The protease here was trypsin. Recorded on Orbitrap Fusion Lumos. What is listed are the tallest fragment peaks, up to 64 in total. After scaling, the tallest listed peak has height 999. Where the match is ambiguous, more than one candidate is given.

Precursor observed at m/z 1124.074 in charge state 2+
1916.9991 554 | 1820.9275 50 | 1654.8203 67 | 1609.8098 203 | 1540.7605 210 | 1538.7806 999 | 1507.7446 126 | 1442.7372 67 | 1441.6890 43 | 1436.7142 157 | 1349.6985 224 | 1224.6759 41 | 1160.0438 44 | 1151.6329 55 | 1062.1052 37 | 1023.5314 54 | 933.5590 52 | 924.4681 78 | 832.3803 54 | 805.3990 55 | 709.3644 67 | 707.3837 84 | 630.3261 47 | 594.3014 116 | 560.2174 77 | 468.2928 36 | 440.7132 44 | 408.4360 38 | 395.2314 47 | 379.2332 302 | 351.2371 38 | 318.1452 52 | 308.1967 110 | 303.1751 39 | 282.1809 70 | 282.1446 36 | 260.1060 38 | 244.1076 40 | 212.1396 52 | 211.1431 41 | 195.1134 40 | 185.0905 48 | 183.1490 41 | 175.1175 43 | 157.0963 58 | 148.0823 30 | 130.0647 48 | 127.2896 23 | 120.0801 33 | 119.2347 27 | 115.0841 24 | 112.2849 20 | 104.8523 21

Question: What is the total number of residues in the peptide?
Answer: Length: 20 residues.

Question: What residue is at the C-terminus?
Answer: R, that is, arginine.

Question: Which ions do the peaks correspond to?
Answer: 175.1175 is y1 +R, 303.1751 is y3 +AG, 594.3014 is y5 +YQ, 707.3837 is y6 +L, 933.5590 is y8 +LL, 1224.6759 is y10 +YQ, 1538.7806 is y13 +PGC[Carbamidomethyl], 1609.8098 is y14 +A, 805.3990 is y14(2+), 1916.9991 is y17 +PPL, 244.1076 is b2 +GW, 709.3644 is b7, 1540.7605 is b14, 157.0963 is internal SP-28, 183.1490 is internal PL-28, 185.0905 is internal SP, 195.1134 is internal PP, 211.1431 is internal PL, 282.1446 is internal SPP, 282.1809 is internal PLA, 308.1967 is internal PPL, 379.2332 is internal PPLA, 395.2314 is internal SPPL

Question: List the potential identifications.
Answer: GWSPPLAPGC[Carbamidomethyl]YQLLLYQAGR
Posterior probability: 0.99